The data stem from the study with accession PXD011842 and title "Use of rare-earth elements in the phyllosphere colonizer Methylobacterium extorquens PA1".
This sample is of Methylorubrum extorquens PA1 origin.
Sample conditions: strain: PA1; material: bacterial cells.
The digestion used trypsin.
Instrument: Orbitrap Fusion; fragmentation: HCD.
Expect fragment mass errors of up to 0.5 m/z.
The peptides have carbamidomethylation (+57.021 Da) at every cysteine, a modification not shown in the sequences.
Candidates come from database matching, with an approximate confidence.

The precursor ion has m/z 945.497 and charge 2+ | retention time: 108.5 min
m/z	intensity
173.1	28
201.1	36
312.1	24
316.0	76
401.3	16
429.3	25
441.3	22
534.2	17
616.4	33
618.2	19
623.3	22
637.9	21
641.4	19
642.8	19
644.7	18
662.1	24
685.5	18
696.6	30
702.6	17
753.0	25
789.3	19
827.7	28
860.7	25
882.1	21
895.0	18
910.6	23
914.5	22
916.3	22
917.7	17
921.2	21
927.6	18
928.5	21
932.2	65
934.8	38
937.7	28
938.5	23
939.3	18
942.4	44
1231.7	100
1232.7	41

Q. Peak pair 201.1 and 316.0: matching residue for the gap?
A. gap=114.9; residue=aspartate (D); residue mass=115.0

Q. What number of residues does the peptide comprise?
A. A total of 17 residues.

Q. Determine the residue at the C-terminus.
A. R (arginine).

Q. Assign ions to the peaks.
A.
401.3 y3
916.3 y8
1231.7 y11
616.4 y11++
895.0 y16++
201.1 b2
316.0 b3
429.3 b4
641.4 b6-H2O
173.1 a2
1232.7 y11 13C

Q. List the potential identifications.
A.
- TVDLTEPAFDALTDLLR (99%)

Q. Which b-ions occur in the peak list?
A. b2, b3 and b4.

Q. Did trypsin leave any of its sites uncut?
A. Zero.

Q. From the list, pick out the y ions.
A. y3, y8, y11 and y16.

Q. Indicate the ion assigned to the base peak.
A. The signal at m/z 1231.7 corresponds to y11, namely the last 11 residues (PAFDALTDLLR), charge 1+.